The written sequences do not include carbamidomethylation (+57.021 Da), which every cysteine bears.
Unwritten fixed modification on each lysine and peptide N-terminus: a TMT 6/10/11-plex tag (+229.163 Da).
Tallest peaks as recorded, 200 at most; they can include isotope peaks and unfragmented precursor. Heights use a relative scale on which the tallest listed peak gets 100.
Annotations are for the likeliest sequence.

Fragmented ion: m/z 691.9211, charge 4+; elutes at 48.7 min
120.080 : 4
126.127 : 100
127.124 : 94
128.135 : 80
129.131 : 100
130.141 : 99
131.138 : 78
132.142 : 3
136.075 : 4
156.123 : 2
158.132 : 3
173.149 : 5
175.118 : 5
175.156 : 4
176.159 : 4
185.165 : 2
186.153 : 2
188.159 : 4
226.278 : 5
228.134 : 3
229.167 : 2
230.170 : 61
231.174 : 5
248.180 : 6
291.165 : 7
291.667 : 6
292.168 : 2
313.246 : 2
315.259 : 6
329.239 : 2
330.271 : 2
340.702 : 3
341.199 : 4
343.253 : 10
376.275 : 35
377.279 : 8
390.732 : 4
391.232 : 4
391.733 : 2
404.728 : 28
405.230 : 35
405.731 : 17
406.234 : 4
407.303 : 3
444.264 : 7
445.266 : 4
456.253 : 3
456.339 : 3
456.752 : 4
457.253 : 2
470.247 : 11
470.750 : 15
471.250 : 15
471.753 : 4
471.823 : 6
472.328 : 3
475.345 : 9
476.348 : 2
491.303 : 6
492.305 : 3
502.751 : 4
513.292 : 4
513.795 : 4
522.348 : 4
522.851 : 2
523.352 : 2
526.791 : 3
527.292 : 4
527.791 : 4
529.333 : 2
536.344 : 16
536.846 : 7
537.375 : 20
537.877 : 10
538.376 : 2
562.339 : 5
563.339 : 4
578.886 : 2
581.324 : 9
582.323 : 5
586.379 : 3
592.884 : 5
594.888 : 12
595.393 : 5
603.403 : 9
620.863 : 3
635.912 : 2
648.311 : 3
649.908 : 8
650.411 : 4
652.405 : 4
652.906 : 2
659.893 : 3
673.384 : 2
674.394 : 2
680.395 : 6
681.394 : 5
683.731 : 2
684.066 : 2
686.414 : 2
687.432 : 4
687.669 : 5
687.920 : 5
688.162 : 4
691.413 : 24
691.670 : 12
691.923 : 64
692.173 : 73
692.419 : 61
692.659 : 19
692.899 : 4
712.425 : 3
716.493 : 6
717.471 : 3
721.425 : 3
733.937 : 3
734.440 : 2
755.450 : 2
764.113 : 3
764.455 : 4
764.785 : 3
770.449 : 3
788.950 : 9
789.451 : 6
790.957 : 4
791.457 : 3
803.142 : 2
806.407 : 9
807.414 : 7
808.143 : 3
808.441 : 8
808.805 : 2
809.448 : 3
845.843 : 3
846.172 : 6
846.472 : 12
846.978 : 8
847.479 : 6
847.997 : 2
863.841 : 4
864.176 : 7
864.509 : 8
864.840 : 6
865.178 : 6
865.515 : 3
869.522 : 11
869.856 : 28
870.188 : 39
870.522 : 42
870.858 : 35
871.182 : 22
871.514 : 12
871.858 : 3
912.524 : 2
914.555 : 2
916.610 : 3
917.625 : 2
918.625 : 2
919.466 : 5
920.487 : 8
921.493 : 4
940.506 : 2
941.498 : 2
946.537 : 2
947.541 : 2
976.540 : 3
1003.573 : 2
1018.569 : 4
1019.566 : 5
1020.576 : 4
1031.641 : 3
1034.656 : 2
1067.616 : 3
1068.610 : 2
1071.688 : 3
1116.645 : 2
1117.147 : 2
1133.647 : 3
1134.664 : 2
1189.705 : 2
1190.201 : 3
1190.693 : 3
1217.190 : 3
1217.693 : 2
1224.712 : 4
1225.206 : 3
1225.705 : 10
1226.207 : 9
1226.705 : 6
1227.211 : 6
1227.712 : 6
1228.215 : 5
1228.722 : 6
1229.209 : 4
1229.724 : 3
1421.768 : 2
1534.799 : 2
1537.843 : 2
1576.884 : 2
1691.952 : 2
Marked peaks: 376.275 y1, 475.345 y2, 603.403 y3, 716.493 y4, 537.375 y5 2+, 594.888 y6 2+, 652.405 y7 2+, 733.937 y8 2+, 790.957 y9 2+, 976.540 y12 2+, 770.449 y13 3+, 808.143 y14 3+, 343.253 b1, 456.339 b2, 407.303 b3 2+, 471.823 b4 2+, 1071.688 b5, 536.344 b5 2+, 592.884 b6 2+, 649.908 b7 2+, 1576.884 b9, 788.950 b9 2+, 846.472 b10 2+, 683.731 b11 3+, 721.425 b12 3+, 764.113 b13 3+, 586.379 y3-NH3, 315.259 a1, 687.669 p-NH3 4+, 691.923 p 4+, 136.075 Imm-Y, 230.170 intact tag, 126.127 reporter, 127.124 reporter, 128.135 reporter, 129.131 reporter, 130.141 reporter, 131.138 reporter, 132.142 reporter iso1, 231.174 intact tag iso1, 377.279 y1 iso1, 472.328 b4 2+ iso1, 476.348 y2 iso1, 536.846 b5 2+ iso1, 537.877 y5 2+ iso1, 538.376 y5 2+ iso2, 595.393 y6 2+ iso1, 650.411 b7 2+ iso1, 652.906 y7 2+ iso1, 684.066 b11 3+ iso1, 687.920 p-NH3 4+ iso1, 692.173 p 4+ iso1, 692.419 p 4+ iso2, 734.440 y8 2+ iso1, 789.451 b9 2+ iso1, 791.457 y9 2+ iso1, 846.978 b10 2+ iso1, 847.479 b10 2+ iso2
Plausible peptides:
1. LLKEEINYDDKLQVK, 99%
PTMs: only the fixed ones; Intensity explained: 57%; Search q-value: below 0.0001; Source protein: Probable JmjC domain-containing histone demethylation protein 2C (JMJD1C, Q15652); Residues: 2499-2513; Protein's organism: Homo sapiens; Observed mass: 2763.655 Da; Order not fixed by the main ion series: none

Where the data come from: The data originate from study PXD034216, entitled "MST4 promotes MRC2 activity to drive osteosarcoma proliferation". Sample: Homo sapiens. Proteolytic enzyme: trypsin. Peptides were fragmented with HCD and the spectra were recorded on Orbitrap Fusion.